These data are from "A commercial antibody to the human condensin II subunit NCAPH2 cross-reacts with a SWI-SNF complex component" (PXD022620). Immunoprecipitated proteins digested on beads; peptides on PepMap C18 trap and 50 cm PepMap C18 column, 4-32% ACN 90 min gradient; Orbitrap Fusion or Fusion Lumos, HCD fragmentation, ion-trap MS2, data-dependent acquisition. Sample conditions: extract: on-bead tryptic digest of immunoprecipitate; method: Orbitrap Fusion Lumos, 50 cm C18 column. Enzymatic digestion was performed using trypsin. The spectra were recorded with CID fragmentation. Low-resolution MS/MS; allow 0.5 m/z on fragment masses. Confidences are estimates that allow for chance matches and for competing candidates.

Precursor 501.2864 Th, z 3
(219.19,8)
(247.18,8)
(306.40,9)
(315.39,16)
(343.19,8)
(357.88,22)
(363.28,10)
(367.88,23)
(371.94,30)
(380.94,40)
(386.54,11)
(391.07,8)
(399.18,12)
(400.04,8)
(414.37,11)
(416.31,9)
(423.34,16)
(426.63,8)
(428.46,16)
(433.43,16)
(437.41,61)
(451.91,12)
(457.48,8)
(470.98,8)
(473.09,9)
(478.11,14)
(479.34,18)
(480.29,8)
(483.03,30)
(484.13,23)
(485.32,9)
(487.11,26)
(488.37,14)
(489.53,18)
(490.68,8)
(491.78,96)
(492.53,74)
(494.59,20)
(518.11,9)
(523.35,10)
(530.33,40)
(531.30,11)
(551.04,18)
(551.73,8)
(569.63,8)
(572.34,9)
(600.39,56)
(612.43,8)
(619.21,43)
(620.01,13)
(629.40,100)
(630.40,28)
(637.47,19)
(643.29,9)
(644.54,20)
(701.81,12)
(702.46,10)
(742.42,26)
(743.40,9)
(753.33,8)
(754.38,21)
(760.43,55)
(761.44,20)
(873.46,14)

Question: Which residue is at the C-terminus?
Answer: The residue is lysine (K).

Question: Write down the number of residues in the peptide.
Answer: The peptide is 14 residues long.

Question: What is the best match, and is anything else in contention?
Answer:
- VDKQSALMVNGVLK - near certain, 99%

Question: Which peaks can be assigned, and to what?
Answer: b6²⁺ or y6²⁺ at 315.39, b3 at 343.19, b7²⁺ at 371.94, y7²⁺ at 380.94, y4 at 416.31, y8²⁺ or b8²⁺ at 437.41, y9²⁺ at 473.09, y5 at 530.33, y5+i at 531.30, b11²⁺ at 572.34, y6 at 629.40, y6+i at 630.40, y12²⁺ at 644.54, y13²⁺ at 701.81, b7 at 742.42, b7+i at 743.40, y7 at 760.43, y7+i at 761.44, b8 or y8 at 873.46

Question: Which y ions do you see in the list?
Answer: y4, y5, y6, y7, y9, y12 and y13.